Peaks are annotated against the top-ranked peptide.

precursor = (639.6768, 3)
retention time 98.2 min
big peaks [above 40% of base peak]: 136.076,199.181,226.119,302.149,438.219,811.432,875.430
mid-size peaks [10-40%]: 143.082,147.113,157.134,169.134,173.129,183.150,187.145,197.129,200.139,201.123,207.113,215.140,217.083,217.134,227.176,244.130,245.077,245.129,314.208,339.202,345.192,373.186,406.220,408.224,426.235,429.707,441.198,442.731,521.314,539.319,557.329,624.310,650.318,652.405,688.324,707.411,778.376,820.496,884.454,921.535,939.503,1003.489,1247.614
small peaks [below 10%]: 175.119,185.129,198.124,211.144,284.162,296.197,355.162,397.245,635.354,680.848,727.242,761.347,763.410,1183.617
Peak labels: 147.11 y1; 650.32 y5; 778.38 y6; 875.43 y7; 438.22 y7^2; 1003.49 y9; 1247.61 y11; 624.31 y11^2; 680.85 y12^2; 143.08 b2; 244.13 b3; 557.33 b6; 761.35 y6-NH3; 811.43 y7-CH4SO; 406.22 y7-CH4SO^2; 429.71 y7-NH3^2; 1183.62 y11-CH4SO; 226.12 b3-H2O; 339.20 b4-H2O; 426.24 b5-H2O; 539.32 b6-H2O; 652.41 b7-H2O; 296.20 int(LSL-H2O); 302.15 int(PFG); 314.21 int(LSL); 355.16 int(PQE); 373.19 int(PFGA)
Peptide call: AATLSLLPFGAPQEQM[Oxidation]VK
Confidence in the match: 0.99
Modifications: oxidation on M16
Monoisotopic mass: 1916.0077 Da
Precursor error: +0.4 ppm
Bond coverage: 9 of 17
Organism: Paracoccus denitrificans
Neutral mass: 1916.009 Da

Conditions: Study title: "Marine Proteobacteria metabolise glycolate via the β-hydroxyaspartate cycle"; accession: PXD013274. The sample was sourced from Paracoccus denitrificans PD1222. Experimental condition: strain: PD1222; material: cells; time: mid-exponential phase; extract: SDS lysate, tryptic peptides (SP3). The protein sample was treated with trypsin for digestion. For these measurements the instrument was Q Exactive.